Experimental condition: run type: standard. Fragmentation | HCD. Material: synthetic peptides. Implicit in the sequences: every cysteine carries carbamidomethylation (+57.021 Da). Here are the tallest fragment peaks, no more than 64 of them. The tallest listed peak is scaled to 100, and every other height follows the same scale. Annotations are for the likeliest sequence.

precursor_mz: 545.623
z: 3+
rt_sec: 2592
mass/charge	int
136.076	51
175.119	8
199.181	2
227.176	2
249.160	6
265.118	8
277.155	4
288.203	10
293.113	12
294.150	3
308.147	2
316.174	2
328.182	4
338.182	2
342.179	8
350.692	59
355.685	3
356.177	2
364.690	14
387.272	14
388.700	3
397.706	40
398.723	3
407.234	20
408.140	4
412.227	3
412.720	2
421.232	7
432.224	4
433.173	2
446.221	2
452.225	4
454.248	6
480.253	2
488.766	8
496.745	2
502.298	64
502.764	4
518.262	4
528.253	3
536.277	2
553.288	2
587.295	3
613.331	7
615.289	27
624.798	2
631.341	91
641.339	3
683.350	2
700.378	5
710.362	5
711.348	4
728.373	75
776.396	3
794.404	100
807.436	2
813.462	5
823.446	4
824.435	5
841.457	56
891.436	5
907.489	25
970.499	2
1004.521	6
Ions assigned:
175.119 → y1
288.203 → y2
387.272 → y3
502.298 → y4
631.341 → y5
316.174 → y5 2+
794.404 → y6
397.706 → y6 2+
907.489 → y7
454.248 → y7 2+
338.182 → b3
452.225 → b4
615.289 → b5
308.147 → b5 2+
728.373 → b6
364.690 → b6 2+
841.457 → b7
421.232 → b7 2+
1004.521 → b8
502.764 → b8 2+
624.798 → b10 2+
613.331 → y5-H2O
776.396 → y6-H2O
388.700 → y6-H2O 2+
710.362 → b6-H2O
711.348 → b6-NH3
355.685 → b6-H2O 2+
356.177 → b6-NH3 2+
823.446 → b7-H2O
824.435 → b7-NH3
412.227 → b7-H2O 2+
412.720 → b7-NH3 2+
587.295 → a5
700.378 → a6
813.462 → a7
199.181 → LL-CO internal
227.176 → LL internal
249.160 → YL-CO internal
265.118 → YE-CO internal
277.155 → YL internal
293.113 → YE internal
408.140 → YED internal
528.253 → LHNY internal
136.076 → immonium Y
Possible sequences: {"SLHNYLLYEDVLR": "99%"}
PTMs: none
Elemental formula: C75H115N19O22
Theoretical neutral mass: 1633.8464 Da
Share of listed intensity explained: 84%
Precursor neutral mass: 1633.847 Da
Stretches of unproven order: S1-H3